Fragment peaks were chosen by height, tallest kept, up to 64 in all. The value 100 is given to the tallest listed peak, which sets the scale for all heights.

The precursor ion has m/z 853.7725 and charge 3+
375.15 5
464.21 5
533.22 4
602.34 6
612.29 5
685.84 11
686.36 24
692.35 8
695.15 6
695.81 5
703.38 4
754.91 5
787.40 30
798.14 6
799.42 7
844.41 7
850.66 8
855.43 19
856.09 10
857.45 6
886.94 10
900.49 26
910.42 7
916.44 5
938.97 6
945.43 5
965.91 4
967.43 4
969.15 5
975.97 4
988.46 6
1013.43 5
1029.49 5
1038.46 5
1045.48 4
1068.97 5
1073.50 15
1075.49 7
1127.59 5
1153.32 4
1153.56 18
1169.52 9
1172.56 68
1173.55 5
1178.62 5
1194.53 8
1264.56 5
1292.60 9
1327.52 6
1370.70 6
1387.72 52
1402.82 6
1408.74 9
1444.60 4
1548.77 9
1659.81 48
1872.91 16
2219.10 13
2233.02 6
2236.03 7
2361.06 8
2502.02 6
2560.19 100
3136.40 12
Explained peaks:
686.36: y6
787.40: y7
900.49: y8
1387.72: y12
910.42: b9
1073.50: b10
1172.56: b11
1659.81: b15
886.94: b16++
1370.70: y12-NH3
685.84: y12-NH3++
Proposed peptide: VRDPAGQEGYVPYNILTPYPGPR [90%]
Modified residues: none | Molecular formula: C117H175N31O34 | Monoisotopic mass: 2558.2918 Da | Bond coverage: 6 of 22 | Protein: Epidermal growth factor receptor kinase substrate 8-like protein 1 (EPS8L1, Q8TE68) | Measured neutral mass: 2558.296 Da | Residues whose order the peaks leave open: V1-G9, P12-I15, P18-R23

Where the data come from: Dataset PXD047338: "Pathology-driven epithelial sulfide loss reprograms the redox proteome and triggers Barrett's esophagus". The biological source of the sample is Homo sapiens. Digested with trypsin. The instrument used was timsTOF Pro 2.